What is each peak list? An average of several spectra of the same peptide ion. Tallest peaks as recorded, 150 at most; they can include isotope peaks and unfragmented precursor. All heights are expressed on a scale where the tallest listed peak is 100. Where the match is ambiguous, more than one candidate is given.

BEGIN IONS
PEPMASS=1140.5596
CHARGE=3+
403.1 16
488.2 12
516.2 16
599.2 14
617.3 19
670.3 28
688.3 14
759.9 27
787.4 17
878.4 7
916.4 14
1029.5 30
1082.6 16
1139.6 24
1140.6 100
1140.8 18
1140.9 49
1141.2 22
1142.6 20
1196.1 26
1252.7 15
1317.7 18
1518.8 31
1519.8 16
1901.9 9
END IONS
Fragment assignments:
1518.8,y15
1082.6,y21++
1196.1,y23++ +LN
1252.7,y24++ +I
878.4,y25+++ +E
403.1,b4
516.2,b5 +I
617.3,b6 +T
688.3,b7 +A
787.4,b8 +V
916.4,b9 +E
1029.5,b10 +I
1142.6,b11 +L
1901.9,b18
599.2,b6-H2O
670.3,b7-H2O
488.2,a5
1519.8,y15 iso1
Peptide candidates:
* C[+39.9949]AMGITAVEILNAC[+57.0215]DEAVPAAVDSLSHPAVNLK, probable, 90%
Monoisotopic mass: 3418.6571 Da
Intensity explained: 55%
Bonds covered: 10 of 32
Protein: WD repeat-containing protein 7 (Wdr7, Q9ERH3)
Protein's organism: Rattus norvegicus

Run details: Organism(s): Rattus norvegicus. Ions fragmented via CID. Expect fragment mass errors of up to 0.5 m/z.